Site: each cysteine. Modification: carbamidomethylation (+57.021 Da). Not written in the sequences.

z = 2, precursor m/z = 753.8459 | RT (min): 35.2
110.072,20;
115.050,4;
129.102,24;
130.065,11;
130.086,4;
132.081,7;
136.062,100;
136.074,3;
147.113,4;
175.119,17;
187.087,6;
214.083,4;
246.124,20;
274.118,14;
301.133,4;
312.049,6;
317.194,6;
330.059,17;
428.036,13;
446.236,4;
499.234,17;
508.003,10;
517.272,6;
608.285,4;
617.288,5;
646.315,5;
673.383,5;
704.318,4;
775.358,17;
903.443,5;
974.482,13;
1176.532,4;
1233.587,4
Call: SWGSDAKEEAEAAR
Conf.: 0.99
Modifications: none | Theoretical neutral mass: 1505.6746 Da | Precursor error: +1.7 ppm | Neutral mass: 1505.677 Da
Matched peaks: {"175.119": "y1", "246.124": "a2", "274.118": "b2", "317.194": "y3", "446.236": "y4", "517.272": "y5", "608.285": "y12-H2O^2", "617.288": "y12^2", "646.315": "y6", "775.358": "y7", "903.443": "y8", "974.482": "y9", "1176.532": "y11", "1233.587": "y12"}

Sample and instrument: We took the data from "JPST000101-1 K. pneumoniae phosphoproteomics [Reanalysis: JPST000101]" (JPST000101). The sample analysed here came from Klebsiella pneumoniae. Sample conditions: extract: phosphopeptide enrichment. For digestion, trypsin was used. Instrument used: TripleTOF 5600.